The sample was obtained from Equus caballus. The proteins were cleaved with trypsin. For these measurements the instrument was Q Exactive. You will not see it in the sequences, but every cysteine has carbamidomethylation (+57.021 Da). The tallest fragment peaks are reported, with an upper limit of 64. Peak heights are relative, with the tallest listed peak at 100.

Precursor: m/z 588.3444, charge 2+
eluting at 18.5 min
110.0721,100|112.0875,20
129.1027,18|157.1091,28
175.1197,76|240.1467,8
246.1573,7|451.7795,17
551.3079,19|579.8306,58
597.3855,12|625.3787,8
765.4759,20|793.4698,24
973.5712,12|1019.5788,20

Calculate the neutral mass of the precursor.
Subtract 1.00728 from the m/z and multiply the result by 2: 1174.674 Da.

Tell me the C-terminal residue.
Arginine (R).

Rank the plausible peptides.
RQLQVPAHAR
How sure: high

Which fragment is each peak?
110.0721 immonium H | 175.1197 y1 | 579.8306 parent-NH3++ | 157.1091 y1-H2O | 793.4698 b7 | 765.4759 a7 | 1019.5788 y9 | 112.0875 immonium R-NH3 | 551.3079 y5 | 597.3855 a5 | 625.3787 b5 | 246.1573 y2

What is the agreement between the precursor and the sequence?
The theoretical value, m/z 588.3414, yields a relative error of +5.0 ppm.